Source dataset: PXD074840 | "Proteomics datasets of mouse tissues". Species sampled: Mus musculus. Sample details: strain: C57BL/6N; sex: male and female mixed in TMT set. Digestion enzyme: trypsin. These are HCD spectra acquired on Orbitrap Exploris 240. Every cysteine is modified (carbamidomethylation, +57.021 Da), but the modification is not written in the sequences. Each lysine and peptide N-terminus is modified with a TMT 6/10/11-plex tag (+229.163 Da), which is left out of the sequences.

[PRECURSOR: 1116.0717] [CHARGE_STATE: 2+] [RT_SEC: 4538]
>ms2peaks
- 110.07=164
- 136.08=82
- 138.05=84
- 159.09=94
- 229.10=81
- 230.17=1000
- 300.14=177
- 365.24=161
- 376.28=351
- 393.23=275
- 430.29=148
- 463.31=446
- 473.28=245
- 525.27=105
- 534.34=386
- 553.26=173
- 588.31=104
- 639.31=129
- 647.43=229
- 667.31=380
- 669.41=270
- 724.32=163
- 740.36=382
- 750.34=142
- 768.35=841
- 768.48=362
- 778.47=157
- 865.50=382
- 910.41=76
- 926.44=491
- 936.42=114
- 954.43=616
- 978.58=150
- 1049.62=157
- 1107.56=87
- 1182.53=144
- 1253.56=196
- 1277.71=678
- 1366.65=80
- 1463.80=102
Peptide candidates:
1. YCNTWPMAISMLASK, probability 0.99
Modifications: only the fixed ones; Formula: C94[13C]8H161N21[15N]2O26S3; Precursor mass error: -3.0 ppm; Bonds covered: 13 of 14; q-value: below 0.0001; Source protein: Sorbitol dehydrogenase (Sord, Q64442); Neutral mass: 2230.129 Da; Order taken from the database: P6-M7
Fragment assignments: 376.28 y1, 463.31 y2, 534.34 y3, 647.43 y4, 778.47 y5, 865.50 y6, 978.58 y7, 1049.62 y8, 1277.71 y10, 1463.80 y11, 393.23 b1, 553.26 b2, 667.31 b3, 768.35 b4, 954.43 b5, 1182.53 b7, 1253.56 b8, 1366.65 b9, 750.34 b4-H2O, 936.42 b5-H2O, 365.24 a1, 525.27 a2, 639.31 a3, 740.36 a4, 926.44 a5, 1107.56 p-NH3++, 229.10 PM internal, 300.14 PMA internal, 136.08 imm(Y), 159.09 imm(W), 230.17 whole tag